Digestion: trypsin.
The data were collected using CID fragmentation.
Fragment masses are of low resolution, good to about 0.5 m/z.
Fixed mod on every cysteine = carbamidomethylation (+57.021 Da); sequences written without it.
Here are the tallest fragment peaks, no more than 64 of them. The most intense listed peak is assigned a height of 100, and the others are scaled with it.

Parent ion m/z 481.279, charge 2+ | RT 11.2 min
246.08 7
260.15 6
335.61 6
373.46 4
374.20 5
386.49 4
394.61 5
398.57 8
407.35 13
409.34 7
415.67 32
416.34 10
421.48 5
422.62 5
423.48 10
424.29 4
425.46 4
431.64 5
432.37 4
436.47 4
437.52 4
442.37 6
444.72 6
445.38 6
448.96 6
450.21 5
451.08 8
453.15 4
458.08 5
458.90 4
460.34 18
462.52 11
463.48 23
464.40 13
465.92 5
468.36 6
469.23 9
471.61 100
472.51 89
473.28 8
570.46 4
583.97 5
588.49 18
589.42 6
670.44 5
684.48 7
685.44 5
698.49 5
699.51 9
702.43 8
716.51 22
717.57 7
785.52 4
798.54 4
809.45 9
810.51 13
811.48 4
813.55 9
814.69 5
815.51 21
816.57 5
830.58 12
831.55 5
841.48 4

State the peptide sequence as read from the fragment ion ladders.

Precursor m/z 481.279, charge 2+, neutral mass 960.543 Da.

y series (read from the C-terminus; start 19.018, water plus a proton):
y ion 373.46: +354.44 = residues not identified by this step
y ion 460.34: +86.88 = S
y ion 588.49: +128.15 = K/Q
y ion 716.51: +128.02 = K/Q
y ion 830.58: +114.07 = N
Intact peptide (MH+) less the final y ion: 130.97 = M

We read the b series from the N-terminus, starting from a proton (1.007):
b2 246.08: +245.07 = a mass that would fit M + N
b3 374.20: +128.12 = K/Q
b ion 702.43: +328.23 = residues not identified by this step
b ion 815.51: +113.08 = L/I
From the last b ion to the whole peptide (MH+ - H2O): 128.03 = K/Q

Joining the ladders at b 702.43 and y 373.46: 113.33 = L/I

The matched sequence, MNQKSILK, has a theoretical mass of 960.543 Da. The steps do not tell L from I or K from Q, so the letters chosen there are not shown by the ladders.

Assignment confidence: firm
Identified fragments:
mz,ion
246.08,b2
373.46,y3
374.20,b3
415.67,y7^2+
442.37,y4-18
460.34,y4
570.46,y5-18
588.49,y5
684.48,b6-18
698.49,y6-18
699.51,y6-17
702.43,b6
716.51,y6
717.57,y6 iso1
798.54,b7-17
813.55,y7-17
814.69,y7-17 iso1
815.51,b7
816.57,b7 iso1
830.58,y7
831.55,y7 iso1